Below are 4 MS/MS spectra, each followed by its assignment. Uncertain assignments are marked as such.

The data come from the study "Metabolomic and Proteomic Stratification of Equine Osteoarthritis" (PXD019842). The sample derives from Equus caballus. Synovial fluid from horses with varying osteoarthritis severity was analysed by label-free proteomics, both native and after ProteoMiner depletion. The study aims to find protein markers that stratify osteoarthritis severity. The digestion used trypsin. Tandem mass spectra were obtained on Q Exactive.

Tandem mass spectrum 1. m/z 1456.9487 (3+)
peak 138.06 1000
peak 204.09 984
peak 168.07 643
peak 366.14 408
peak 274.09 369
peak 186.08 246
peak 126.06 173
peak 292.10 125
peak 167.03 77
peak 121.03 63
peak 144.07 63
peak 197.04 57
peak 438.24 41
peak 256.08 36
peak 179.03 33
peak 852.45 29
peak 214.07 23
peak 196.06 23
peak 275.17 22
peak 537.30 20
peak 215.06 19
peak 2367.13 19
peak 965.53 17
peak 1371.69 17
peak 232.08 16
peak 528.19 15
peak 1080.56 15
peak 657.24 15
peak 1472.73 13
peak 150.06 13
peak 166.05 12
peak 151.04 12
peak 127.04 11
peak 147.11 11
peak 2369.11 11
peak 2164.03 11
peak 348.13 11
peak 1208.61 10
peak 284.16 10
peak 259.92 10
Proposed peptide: SITFN[Glycan:HexNAc4Hex5NeuAc2]ETYQDISEVVYGAK
Chance of being right: 0.90
Chemical formula: C181H282N28O95
Matched intensity: 87%
Labelled peaks: 138.06 (HexNAc fragment oxonium); 144.07 (HexNAc fragment oxonium); 147.11 (y1); 168.07 (HexNAc-2H2O oxonium); 186.08 (HexNAc-H2O oxonium); 204.09 (HexNAc oxonium); 274.09 (NeuAc-H2O oxonium); 275.17 (y3); 284.16 (b3-H2O); 292.10 (NeuAc oxonium); 366.14 (HexHexNAc oxonium); 438.24 (y4); 528.19 (Hex2HexNAc oxonium); 537.30 (y5); 657.24 (HexHexNAcNeuAc oxonium); 852.45 (y8); 965.53 (y9); 1080.56 (y10); 1208.61 (y11); 1371.69 (y12); 1472.73 (y13); 2164.03 (Y0); 2367.13 (Y1)

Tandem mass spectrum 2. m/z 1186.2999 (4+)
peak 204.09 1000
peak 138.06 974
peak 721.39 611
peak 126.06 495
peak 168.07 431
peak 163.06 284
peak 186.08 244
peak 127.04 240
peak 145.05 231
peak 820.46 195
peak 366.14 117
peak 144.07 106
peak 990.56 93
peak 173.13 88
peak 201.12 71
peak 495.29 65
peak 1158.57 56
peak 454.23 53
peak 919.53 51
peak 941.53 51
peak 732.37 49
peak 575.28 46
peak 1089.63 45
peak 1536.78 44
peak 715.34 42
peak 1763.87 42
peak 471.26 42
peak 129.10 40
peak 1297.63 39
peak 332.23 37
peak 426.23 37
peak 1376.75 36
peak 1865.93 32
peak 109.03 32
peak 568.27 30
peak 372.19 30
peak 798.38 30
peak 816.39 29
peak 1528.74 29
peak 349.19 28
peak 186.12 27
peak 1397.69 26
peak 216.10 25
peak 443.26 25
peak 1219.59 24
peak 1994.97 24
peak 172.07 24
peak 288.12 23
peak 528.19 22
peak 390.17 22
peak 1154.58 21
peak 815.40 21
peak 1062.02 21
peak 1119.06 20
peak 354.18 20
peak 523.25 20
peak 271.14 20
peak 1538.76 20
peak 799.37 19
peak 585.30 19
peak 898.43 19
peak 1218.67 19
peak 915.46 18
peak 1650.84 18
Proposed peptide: no peptide assigned

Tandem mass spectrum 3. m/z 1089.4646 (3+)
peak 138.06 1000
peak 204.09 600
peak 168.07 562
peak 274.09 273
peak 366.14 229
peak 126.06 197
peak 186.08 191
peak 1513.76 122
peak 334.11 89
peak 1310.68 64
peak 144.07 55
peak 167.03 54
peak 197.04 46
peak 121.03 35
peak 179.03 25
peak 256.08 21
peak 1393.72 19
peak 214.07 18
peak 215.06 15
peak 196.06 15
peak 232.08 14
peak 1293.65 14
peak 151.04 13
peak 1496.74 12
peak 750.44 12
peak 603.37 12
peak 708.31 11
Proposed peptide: NANFNFTELLK with an N-glycan of about 1956 Da, composition not settled
Chance of being right: 0.90
Labelled peaks: 138.06 (HexNAc fragment oxonium); 144.07 (HexNAc fragment oxonium); 168.07 (HexNAc-2H2O oxonium); 186.08 (HexNAc-H2O oxonium); 204.09 (HexNAc oxonium); 366.14 (HexHexNAc oxonium); 603.37 (y5); 708.31 (b6); 750.44 (y6); 1310.68 (Y0); 1513.76 (Y1)

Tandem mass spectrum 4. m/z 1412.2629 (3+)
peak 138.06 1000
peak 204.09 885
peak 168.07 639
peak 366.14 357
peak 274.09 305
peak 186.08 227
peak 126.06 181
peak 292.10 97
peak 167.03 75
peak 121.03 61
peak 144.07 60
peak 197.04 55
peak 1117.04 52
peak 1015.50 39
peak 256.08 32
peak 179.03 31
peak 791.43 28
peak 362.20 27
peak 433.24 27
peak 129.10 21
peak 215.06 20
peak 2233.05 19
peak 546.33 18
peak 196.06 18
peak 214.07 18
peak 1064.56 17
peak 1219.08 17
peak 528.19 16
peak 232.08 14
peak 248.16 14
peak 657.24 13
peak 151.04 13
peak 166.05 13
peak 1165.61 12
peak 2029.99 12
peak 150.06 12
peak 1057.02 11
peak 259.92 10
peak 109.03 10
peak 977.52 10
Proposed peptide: VKDFN[Glycan:HexNAc4Hex5NeuAc2]C[Carbamidomethyl]TTSSVSSALANTK
Chance of being right: 0.90
Chemical formula: C168H276N30O93S
Matched intensity: 87%
Labelled peaks: 129.10 (y1-H2O); 138.06 (HexNAc fragment oxonium); 144.07 (HexNAc fragment oxonium); 168.07 (HexNAc-2H2O oxonium); 186.08 (HexNAc-H2O oxonium); 204.09 (HexNAc oxonium); 248.16 (y2); 274.09 (NeuAc-H2O oxonium); 292.10 (NeuAc oxonium); 362.20 (y3); 366.14 (HexHexNAc oxonium); 433.24 (y4); 528.19 (Hex2HexNAc oxonium); 546.33 (y5); 657.24 (HexHexNAcNeuAc oxonium); 791.43 (y8); 977.52 (y10); 1015.50 (Y0^2); 1064.56 (y11); 1117.04 (Y1^2); 1165.61 (y12); 2029.99 (Y0); 2233.05 (Y1)